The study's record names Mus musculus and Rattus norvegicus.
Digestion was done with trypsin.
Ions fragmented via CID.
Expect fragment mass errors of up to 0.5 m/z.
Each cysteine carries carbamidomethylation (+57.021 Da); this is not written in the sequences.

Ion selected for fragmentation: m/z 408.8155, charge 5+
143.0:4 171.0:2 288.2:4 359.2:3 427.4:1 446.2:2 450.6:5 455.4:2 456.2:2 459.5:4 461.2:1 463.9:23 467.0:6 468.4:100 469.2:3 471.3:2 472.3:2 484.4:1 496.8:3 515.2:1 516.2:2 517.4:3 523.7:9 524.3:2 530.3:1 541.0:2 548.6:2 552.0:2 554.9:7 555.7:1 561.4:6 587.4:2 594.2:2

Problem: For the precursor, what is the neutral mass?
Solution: Take the m/z, subtract 1.00728, multiply what remains by 5, and you get 2039.041 Da.

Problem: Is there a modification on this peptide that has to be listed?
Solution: Negative.

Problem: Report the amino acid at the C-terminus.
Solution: Arginine (R)

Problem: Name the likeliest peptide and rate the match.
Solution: GLAHLHSHNYVHSDLALR
P(correct): 0.99

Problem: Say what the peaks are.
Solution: 288.2 -> y2 +LR, 359.2 -> y3 +A, 523.7 -> b14³⁺, 143.0 -> a2

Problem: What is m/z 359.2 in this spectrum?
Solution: At m/z 359.2: y3, corresponding to the last 3 residues (ALR), charge 1+.